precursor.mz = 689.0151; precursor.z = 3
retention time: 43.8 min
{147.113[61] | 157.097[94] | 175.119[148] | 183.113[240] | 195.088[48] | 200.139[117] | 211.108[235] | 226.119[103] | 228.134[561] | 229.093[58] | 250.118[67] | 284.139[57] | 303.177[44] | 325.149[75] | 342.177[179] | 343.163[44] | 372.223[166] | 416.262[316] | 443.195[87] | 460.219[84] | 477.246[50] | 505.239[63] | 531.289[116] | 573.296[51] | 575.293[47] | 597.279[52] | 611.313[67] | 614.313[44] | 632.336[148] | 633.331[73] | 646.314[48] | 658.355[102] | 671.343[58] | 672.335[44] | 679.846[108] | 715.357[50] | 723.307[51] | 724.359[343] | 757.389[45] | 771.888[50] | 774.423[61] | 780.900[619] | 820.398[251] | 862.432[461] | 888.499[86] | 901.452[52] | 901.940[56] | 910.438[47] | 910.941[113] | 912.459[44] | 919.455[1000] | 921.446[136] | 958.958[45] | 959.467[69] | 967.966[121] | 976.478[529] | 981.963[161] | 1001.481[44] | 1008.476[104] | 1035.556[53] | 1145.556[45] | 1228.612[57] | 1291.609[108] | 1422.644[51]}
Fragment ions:
| m/z | ion |
|---|---|
| 175.119 | y1+ +R |
| 303.177 | y2+ +Q |
| 416.262 | y3+ +I |
| 531.289 | y4+ +D |
| 632.336 | y5+ +T |
| 820.398 | y7+ +MG |
| 921.446 | y8+ +T |
| 1008.476 | y9+ +S |
| 1291.609 | y11+ +PW |
| 646.314 | y11++ |
| 724.359 | y12++ +R |
| 780.900 | y13++ +I |
| 862.432 | y14++ +Y |
| 575.293 | y14+++ |
| 919.455 | y15++ +N |
| 976.478 | y16++ +N |
| 228.134 | b2+ +LN |
| 342.177 | b3+ +N |
| 505.239 | b4+ +Y |
| 774.423 | b6+ +IR |
| 671.343 | y6-H2O+ |
| 672.335 | y6-NH3+ |
| 715.357 | y12-H2O++ |
| 771.888 | y13-H2O++ |
| 910.941 | y15-NH3++ |
| 967.966 | y16-NH3++ |
| 211.108 | b2-NH3+ |
| 325.149 | b3-NH3+ |
| 1228.612 | b10-NH3+ |
| 614.313 | b10-H2O++ |
| 200.139 | a2+ |
| 477.246 | a4+ |
| 229.093 | int(NN) |
| 284.139 | int(PW) |
Possible identities:
  LNNYIRPWSTMGTDIQR, 99%
Chemical formula: C90H141N27O27S
Explained intensity: 74%
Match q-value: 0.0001
From protein: SHSP domain-containing protein (PSYICH_LOCUS8704, A0A9P0GCU5)
Protein positions: 50-66
Taxon: Psylliodes chrysocephalus
Precursor neutral mass: 2064.023 Da
Order taken from the database: P7-W8, M11-G12

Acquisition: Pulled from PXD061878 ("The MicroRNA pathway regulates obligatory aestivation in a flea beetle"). Species: Psylliodes chrysocephalus. Conditions of this sample: material: whole body, adult females (pool of 4). Digested with trypsin. Note that the data were acquired on Q Exactive with HCD fragmentation.